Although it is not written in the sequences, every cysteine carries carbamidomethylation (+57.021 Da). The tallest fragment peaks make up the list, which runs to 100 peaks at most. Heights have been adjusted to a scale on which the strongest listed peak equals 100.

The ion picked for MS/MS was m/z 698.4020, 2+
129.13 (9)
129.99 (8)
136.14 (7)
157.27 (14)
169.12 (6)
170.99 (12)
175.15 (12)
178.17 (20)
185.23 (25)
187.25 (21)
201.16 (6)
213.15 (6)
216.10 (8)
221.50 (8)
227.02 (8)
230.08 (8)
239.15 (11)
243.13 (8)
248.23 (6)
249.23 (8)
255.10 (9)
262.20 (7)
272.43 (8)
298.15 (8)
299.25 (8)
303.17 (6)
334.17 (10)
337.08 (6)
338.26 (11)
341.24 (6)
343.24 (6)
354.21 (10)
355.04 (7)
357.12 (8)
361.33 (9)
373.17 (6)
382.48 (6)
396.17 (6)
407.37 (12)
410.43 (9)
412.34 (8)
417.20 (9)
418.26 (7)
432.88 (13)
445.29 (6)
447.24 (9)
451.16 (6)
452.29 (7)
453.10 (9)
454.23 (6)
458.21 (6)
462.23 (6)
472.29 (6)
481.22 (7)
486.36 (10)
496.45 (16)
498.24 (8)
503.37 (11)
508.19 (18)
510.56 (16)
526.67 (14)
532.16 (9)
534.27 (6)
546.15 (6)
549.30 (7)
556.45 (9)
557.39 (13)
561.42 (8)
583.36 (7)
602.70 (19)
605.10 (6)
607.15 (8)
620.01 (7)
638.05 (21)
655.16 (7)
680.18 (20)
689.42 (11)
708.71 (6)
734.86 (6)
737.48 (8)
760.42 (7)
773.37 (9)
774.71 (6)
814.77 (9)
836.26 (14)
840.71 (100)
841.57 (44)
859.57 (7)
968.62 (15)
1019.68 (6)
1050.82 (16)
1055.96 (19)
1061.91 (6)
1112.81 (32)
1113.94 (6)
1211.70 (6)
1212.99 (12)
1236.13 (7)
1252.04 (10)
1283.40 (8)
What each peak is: 175.15 y1 +R | 840.71 y7 | 968.62 y8 +Q | 1055.96 y9 +S | 1112.81 y10 +G | 1211.70 y11 +V | 185.23 b2 +LA | 341.24 b4 +VG | 556.45 b6 +SQ | 410.43 b5-H2O | 157.27 a2 or y1-H2O | 689.42 p-H2O(2+) | 841.57 y7 13C | 1113.94 y10 13C
Best candidate: LAVGSQPQLEVVR [confident, 99%]
Mods: none
Mass error: +0.9 ppm
Explained intensity: 28%
Backbone bonds with an ion: 6 of 12
Source protein: GTP pyrophosphokinase (DR_1838, Q9RTC7)

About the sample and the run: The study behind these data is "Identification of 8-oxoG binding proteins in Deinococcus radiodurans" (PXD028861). Origin (species): Deinococcus radiodurans R1 = ATCC 13939 = DSM 20539. Sample conditions: strain: R1 (ATCC 13939); material: whole-cell lysate; genotype: wild type; treatment: 8-oxoG-modified RNA bait; medium: TGY; time: harvested at OD600 0.8; extract: RNA affinity pull-down eluate. Protein cleavage by trypsin. Ions fragmented via HCD. Fragments were measured at unit resolution, so match them within 0.5 m/z.